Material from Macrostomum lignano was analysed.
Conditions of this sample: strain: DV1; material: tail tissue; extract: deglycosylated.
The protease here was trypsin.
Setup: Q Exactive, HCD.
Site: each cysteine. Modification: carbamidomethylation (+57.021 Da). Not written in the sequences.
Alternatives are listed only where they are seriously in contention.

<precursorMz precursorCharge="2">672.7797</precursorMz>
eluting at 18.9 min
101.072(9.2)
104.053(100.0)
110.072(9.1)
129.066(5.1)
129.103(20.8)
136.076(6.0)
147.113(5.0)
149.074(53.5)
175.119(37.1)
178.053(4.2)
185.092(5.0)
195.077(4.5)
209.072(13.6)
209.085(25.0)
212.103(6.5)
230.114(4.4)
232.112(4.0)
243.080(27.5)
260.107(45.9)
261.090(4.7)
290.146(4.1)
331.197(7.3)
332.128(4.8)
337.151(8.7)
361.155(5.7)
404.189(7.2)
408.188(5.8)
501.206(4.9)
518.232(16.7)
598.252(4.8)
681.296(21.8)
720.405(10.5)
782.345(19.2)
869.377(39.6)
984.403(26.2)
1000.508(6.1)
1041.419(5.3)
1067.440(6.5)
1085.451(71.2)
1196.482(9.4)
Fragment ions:
- 104.05: imm(M)
- 1085.45: y(9)
- 260.11: b(2)
- 869.38: y(7)
- 175.12: y(1)
- 243.08: b(2)-NH3
- 984.40: y(8)
- 681.30: y(5)
- 782.35: y(6)
- 518.23: y(4)
- 1196.48: y(10)-NH3
- 101.07: imm(Q)
- 404.19: y(3)
- 212.10: internal-QT-H2O
- 1067.44: y(9)-H2O
- 136.08: imm(Y)
- 361.16: b(3)
- 501.21: y(4)-NH3
- 598.25: y(10)-H2O^2+
- 230.11: internal-QT
- 290.15: y(2)
- 232.11: a(2)
Best hit: MQTDSTYNNDR
Chance of being right: 0.99
Molecular formula: C52H81N17O23S | Intensity explained: 71% | Bonds covered: 9 of 10 | Observed mass: 1343.545 Da